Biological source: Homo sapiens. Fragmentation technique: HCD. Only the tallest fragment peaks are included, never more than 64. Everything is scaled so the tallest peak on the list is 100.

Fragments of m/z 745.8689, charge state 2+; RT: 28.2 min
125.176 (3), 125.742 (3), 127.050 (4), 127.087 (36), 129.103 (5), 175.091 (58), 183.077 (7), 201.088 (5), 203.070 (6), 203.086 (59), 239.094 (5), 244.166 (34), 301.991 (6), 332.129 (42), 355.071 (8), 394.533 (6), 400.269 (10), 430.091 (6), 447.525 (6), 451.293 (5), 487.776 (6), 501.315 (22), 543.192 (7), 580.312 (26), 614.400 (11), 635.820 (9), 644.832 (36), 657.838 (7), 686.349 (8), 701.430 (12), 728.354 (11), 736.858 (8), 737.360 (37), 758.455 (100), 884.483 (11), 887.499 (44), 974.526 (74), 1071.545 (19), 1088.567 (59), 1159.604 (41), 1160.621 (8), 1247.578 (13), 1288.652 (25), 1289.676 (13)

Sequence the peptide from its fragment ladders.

The precursor ion at m/z 745.8689 carries charge 2+, so its neutral mass is 1489.723 Da.

Reading the y ions from the C-terminus, with water plus a proton (19.018) as the start:
y2 244.166: +225.148 = a gap consistent with K + P
y3 400.269: +156.103 = R
y4 501.315: +101.046 = T
y5 614.400: +113.085 = L/I
y6 701.430: +87.030 = S
y7 758.455: +57.025 = G
y8 887.499: +129.044 = E
y9 974.526: +87.027 = S
y10 1088.567: +114.041 = N
y11 1159.604: +71.037 = A
y12 1288.652: +129.048 = E
Gap between the last y ion and the whole peptide (MH+): 202.08 = a gap consistent with A + M, or D + S, or T + T

b fragments, read from the N-terminus, starting with one proton (1.007):
b2 203.086: +202.079 = a gap consistent with A + M, or D + S, or T + T
b3 332.129: +129.043 = E
b(n) 1247.578: +915.449 = a stretch of undetermined residues
Step from the final b ion to the whole peptide (MH+ - H2O): 225.14 = a gap consistent with K + P

Partial sequence: [gap 202.079]EANSEGSLTR[gap 225.148]. Read L as L or I.

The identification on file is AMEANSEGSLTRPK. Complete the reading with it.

AM weighs 202.078, for the gap of 202.079.
PK weighs 225.148, for the gap of 225.148.
Calculated mass 1489.719 Da; observed 1489.723 Da.

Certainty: 0.99
Peak annotations: 244.166: y2; 400.269: y3; 501.315: y4; 614.400: y5; 701.430: y6; 758.455: y7; 887.499: y8; 974.526: y9; 487.776: y9²⁺; 1088.567: y10; 1159.604: y11; 580.312: y11²⁺; 1288.652: y12; 644.832: y12²⁺; 203.086: b2; 332.129: b3; 1247.578: b12; 129.103: y1-H2O; 1071.545: y10-NH3; 635.820: y12-H2O²⁺; 175.091: a2; 736.858: p-H2O²⁺; 737.360: p-NH3²⁺; 183.077: internal EA-H2O; 201.088: internal EA